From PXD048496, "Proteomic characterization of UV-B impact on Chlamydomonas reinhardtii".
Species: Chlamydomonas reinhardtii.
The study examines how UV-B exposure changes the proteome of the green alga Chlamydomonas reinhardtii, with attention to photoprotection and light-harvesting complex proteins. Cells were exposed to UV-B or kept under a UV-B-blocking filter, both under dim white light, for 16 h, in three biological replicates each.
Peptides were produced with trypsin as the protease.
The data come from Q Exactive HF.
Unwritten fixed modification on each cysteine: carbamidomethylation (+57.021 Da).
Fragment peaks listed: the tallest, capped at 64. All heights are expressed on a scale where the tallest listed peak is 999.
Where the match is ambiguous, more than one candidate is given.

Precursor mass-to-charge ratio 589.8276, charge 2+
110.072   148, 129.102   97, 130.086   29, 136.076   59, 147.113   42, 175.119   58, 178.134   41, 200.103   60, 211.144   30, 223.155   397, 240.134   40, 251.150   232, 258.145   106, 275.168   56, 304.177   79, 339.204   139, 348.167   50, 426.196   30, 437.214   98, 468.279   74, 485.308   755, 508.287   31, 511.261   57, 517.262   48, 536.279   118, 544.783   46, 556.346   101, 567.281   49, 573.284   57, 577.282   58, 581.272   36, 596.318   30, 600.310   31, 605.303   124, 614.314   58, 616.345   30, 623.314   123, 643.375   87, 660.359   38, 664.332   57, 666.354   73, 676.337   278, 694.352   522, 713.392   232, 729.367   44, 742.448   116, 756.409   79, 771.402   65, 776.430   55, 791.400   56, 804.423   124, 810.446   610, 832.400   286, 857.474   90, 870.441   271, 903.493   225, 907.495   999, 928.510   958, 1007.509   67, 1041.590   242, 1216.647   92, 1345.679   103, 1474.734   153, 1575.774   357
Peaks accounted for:
y1 +K 147.113
y2 +Q 275.168
y4 +PL 485.308
y5 +A 556.346
y6 +S 643.375
y7 +V 742.448
y8 +D 857.474
y9 +A 928.510
y10 +I 1041.590
b2 +HI 251.150
b4 +AD 437.214
b5 +V 536.279
b6 +S 623.314
b7 +A 694.352
b8 +P 791.400
y1-H2O 129.102
y1-NH3 130.086
y2-NH3 258.145
y4-NH3 468.279
b3-H2O 304.177
b6-H2O 605.303
b7-H2O 676.337
a2 223.155
a5 508.287
a7 666.354
int. PL 211.144
int. PLQ 339.204
imm H 110.072
First choice: HIADVSAPLQK
Match confidence: 99%
Runners-up: none close
PTMs: none; Chemical formula: C52H87N15O16; Theoretical neutral mass: 1177.6455 Da; Precursor mass error: -4.1 ppm; Share of listed intensity explained: 53%; Bond coverage: 10 of 10; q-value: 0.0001; Stretches of unproven order: none